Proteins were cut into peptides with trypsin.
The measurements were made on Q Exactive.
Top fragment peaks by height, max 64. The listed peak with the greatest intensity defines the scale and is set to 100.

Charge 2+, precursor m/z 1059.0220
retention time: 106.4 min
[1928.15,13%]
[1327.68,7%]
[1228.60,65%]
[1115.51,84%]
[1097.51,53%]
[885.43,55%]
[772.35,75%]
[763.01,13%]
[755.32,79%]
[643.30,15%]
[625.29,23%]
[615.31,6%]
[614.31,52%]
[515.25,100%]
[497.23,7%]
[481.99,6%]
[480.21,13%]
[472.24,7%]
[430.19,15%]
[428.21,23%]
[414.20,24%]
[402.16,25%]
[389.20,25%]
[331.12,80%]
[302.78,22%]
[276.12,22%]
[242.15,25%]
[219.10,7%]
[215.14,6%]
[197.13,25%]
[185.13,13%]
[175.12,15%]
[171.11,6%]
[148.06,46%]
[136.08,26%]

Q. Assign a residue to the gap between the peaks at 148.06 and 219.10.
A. The difference is 71.04, which corresponds to alanine (A), residue mass 71.04.

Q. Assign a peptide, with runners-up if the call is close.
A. QGDITQEITEIVSGADALGAE [0.99]

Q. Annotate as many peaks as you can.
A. y1 at 148.06 | LG internal at 171.11 | AL internal at 185.13 | IT-H2O internal at 197.13 | IT internal at 215.14 | y2 at 219.10 | ALG internal at 242.15 | y3 at 276.12 | SGAD internal at 331.12 | y4 at 389.20 | b4 at 414.20 | ITQE internal at 472.24 | b5-H2O at 497.23 | b5 at 515.25 | a6 at 615.31 | b6-H2O at 625.29 | b6 at 643.30 | b7-NH3 at 755.32 | b7 at 772.35 | b8 at 885.43 | b10-H2O at 1097.51 | b10 at 1115.51 | b11 at 1228.60 | b12 at 1327.68